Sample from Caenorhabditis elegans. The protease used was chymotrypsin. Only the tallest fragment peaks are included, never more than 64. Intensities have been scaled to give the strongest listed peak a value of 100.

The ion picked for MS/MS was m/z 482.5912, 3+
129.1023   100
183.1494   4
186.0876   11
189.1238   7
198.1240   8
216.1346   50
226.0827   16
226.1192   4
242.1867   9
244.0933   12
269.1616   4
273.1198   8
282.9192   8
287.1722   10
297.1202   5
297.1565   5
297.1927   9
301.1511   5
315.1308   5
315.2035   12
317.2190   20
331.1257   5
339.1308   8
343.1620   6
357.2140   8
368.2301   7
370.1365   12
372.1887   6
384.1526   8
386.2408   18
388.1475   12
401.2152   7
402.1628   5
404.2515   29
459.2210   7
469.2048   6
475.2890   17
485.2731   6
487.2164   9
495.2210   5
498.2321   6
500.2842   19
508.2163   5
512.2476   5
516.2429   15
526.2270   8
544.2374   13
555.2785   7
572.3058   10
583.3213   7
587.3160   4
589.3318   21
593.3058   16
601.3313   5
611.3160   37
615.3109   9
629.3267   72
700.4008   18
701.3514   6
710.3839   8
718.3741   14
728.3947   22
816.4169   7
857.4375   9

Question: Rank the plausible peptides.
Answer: LKDAGSGVENASKVA, probability 0.99

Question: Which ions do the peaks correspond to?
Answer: 189.1238 y2, 242.1867 b2, 244.0933 internal DAG, 269.1616 internal ASK-H2O, 273.1198 internal NAS, 287.1722 internal ASK, 297.1202 internal ENA-H2O, 297.1927 internal SKV-H2O, 301.1511 internal GSGV, 315.1308 internal ENA, 315.2035 internal SKV, 317.2190 y3, 331.1257 internal DAGS, 343.1620 internal VEN, 357.2140 b3, 372.1887 internal KDAG, 386.2408 y4-H2O, 401.2152 internal NASK, 402.1628 internal ENAS, 404.2515 y4, 475.2890 y5, 485.2731 b5, 555.2785 b6-NH3, 572.3058 b6, 589.3318 y6, 601.3313 a7, 611.3160 b7-H2O, 629.3267 b7, 700.4008 a8, 701.3514 y7-NH3, 710.3839 b8-H2O, 718.3741 y7, 728.3947 b8, 857.4375 b9

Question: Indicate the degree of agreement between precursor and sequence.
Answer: By calculation the m/z is 482.5913, which means an error of -0.3 ppm.

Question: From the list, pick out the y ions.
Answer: y2, y3, y4, y5, y6 and y7.

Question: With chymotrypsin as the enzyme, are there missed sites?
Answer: Uncut after L1; total 1.